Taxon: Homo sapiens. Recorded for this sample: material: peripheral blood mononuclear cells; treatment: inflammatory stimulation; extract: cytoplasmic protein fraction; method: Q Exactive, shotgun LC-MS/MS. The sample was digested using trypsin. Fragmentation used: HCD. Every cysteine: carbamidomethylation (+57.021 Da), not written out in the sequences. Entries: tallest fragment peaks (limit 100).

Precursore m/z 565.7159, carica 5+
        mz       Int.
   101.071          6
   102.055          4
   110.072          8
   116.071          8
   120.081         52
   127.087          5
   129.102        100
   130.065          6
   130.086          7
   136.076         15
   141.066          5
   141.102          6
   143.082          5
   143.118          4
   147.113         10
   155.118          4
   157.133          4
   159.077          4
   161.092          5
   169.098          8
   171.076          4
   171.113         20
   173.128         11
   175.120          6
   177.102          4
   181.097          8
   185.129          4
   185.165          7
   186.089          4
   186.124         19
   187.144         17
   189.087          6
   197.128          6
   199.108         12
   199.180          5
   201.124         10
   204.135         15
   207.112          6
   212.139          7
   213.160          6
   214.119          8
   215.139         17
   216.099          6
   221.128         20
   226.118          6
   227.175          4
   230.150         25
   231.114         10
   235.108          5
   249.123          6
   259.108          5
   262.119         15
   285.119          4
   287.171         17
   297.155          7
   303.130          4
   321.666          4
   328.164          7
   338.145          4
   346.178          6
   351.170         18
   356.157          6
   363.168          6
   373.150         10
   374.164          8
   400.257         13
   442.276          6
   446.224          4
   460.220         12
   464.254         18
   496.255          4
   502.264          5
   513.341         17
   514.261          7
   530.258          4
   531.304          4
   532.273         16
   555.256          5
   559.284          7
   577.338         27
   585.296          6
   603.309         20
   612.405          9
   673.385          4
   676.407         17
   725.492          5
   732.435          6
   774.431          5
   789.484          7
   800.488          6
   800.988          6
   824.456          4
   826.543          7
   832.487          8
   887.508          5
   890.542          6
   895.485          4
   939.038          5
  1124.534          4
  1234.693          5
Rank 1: TKSTGGAPTFNVTVTKTDKTLVLLM(+15.99)GK
Conf.: near certain
Chemical formula: C124H214N32O40S | Error: +0.5 ppm | Protein: Profilin-1 (PFN1, P07737) | Position in protein: 90-116 | Organism: Homo sapiens | Measured neutral mass: 2823.543 Da
Peaks accounted for:
imm. F: 120.081
y1-H2O: 129.102
y1-NH3: 130.086
y1: 147.113
internal GGA: 186.089
y2-H2O: 186.124
y2: 204.135
b2-H2O: 212.139
internal TGG: 216.099
internal GAP: 226.118
b2: 230.150
y3-CH4SO: 287.171
internal STGG: 303.130
internal PTF-H2O: 328.164
internal PTF: 346.178
y3: 351.170
internal TFN: 363.168
y4-CH4SO: 400.257
internal TKTD: 446.224
internal PTFN: 460.220
y4: 464.254
y5-CH4SO: 513.341
b6-H2O: 514.261
b6: 532.273
internal PTFNV: 559.284
y5: 577.338
b7-H2O: 585.296
b7: 603.309
y6-CH4SO: 612.405
y12-NH3(2+): 673.385
y6: 676.407
y7-CH4SO: 725.492
y13(2+): 732.435
y7: 789.484
y15-CH4SO(2+): 800.488
y15-CH4SO(2+) 13C: 800.988
y8-CH4SO: 826.543
y15(2+): 832.487
y8: 890.542
y17(2+): 939.038